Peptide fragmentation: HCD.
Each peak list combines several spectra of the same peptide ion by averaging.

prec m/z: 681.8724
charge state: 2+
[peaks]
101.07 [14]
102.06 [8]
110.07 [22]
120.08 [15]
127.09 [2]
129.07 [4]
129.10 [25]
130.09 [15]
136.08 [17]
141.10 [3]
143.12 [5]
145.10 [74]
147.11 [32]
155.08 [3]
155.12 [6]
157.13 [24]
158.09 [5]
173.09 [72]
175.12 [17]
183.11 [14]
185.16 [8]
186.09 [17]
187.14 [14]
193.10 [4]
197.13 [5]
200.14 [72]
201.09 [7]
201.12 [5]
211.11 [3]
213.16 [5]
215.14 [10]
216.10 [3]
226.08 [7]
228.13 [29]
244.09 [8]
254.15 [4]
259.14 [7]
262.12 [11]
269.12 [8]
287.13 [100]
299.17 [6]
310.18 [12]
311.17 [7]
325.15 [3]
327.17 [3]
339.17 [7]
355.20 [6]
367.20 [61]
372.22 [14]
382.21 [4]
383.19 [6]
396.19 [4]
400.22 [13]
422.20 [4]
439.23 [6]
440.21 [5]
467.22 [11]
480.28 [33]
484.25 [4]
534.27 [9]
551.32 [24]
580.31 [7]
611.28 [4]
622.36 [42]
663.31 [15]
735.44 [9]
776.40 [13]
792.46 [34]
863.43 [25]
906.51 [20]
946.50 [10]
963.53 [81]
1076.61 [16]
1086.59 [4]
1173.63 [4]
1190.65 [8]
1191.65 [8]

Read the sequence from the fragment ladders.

With m/z 681.8724 and charge 2+, the precursor has a neutral mass of 1361.730 Da.

For the y series, read from the C-terminus and start from water plus a proton (19.018):
y1 147.11: +128.09 = K
y2 310.18: +163.07 = Y
y3 367.20: +57.02 = G
y4 480.28: +113.08 = L/I
y5 551.32: +71.04 = A
y6 622.36: +71.04 = A
y7 735.44: +113.08 = L/I
y8 792.46: +57.02 = G
y9 906.51: +114.05 = N
y10 963.53: +57.02 = G
y11 1076.61: +113.08 = L/I
y12 1190.65: +114.04 = N
What is left from the last y ion to MH+: 172.09 = a gap consistent with A + T

b fragments, read from the N-terminus, starting with one proton (1.007):
b2 173.09: +172.08 = a gap consistent with A + T
b3 287.13: +114.04 = N
b4 400.22: +113.09 = L/I

From these steps alone: [172.08]NLGNGLAALGYK. L stands for leucine or isoleucine, which have the same mass.

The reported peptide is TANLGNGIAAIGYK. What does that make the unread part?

- TA: calculated 172.085, observed 172.08
Peptide mass: 1361.730 Da (calculated).

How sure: 0.99
Annotated peaks: {"129.10": "y(1)-H2O", "130.09": "y(1)-NH3", "136.08": "Imm-Y", "145.10": "a(2)", "147.11": "y(1)", "155.08": "b(2)-H2O", "158.09": "internal AN-CO", "173.09": "b(2)", "186.09": "internal AN", "200.14": "internal NL-CO", "228.13": "internal NL", "259.14": "a(3)", "269.12": "b(3)-H2O", "287.13": "b(3)", "299.17": "internal ANL", "310.18": "y(2)", "367.20": "y(3)", "372.22": "a(4)", "382.21": "b(4)-H2O", "383.19": "b(4)-NH3", "400.22": "b(4)", "439.23": "b(5)-H2O", "440.21": "b(5)-NH3", "480.28": "y(4)", "551.32": "y(5)", "611.28": "b(7)-NH3", "622.36": "y(6)", "735.44": "y(7)", "792.46": "y(8)", "906.51": "y(9)", "946.50": "y(10)-NH3", "963.53": "y(10)", "1076.61": "y(11)", "1173.63": "y(12)-NH3", "1190.65": "y(12)", "1191.65": "y(12) 13C"}